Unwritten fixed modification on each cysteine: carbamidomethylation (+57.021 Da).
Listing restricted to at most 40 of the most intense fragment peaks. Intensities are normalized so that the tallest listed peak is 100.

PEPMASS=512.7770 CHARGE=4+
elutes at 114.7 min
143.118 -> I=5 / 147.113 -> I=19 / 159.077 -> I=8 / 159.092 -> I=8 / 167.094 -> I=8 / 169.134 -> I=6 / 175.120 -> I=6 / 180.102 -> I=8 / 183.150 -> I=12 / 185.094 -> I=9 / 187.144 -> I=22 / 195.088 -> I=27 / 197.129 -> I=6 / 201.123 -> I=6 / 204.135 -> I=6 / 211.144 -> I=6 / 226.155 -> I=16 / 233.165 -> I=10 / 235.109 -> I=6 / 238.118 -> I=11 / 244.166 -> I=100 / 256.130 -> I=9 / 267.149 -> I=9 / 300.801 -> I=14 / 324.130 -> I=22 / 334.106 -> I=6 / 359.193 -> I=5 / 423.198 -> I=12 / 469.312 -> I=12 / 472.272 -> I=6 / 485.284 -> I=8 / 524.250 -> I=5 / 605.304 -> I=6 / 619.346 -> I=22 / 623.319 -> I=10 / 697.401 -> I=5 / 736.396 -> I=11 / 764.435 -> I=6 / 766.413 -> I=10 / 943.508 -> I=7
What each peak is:
y1: 147.11
y2: 244.17
y3: 359.19
y3 2+: 180.10
y4: 472.27
y5: 619.35
y6: 766.41
b2: 195.09
b3: 324.13
b4: 423.20
b5: 524.25
b6: 623.32
b7: 736.40
y2-H2O: 226.16
b6-H2O: 605.30
a2: 167.09
internal SA: 159.08
internal PS: 185.09
internal VT: 201.12
internal AY: 235.11
internal PSA-H2O: 238.12
internal PSA: 256.13
Likeliest peptide: GHEVTVLKPSAYFFLDPK
Confidence: secure, 99%
PTMs: none | Formula: C98H146N22O26 | Matched intensity: 69% | Bond coverage: 12 of 17 | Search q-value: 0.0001 | Observed mass: 2047.079 Da

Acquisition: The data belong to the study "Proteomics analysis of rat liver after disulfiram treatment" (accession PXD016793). The sample was sourced from Rattus norvegicus. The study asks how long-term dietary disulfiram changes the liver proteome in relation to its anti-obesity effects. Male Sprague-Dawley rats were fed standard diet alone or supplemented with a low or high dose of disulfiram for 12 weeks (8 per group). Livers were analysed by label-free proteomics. Sample conditions: strain: Sprague-Dawley; material: liver; treatment: disulfiram; dose: 100 mg/kg body weight; medium: standard diet; time: 12 weeks. The digesting enzyme was trypsin. Setup: Q Exactive, HCD.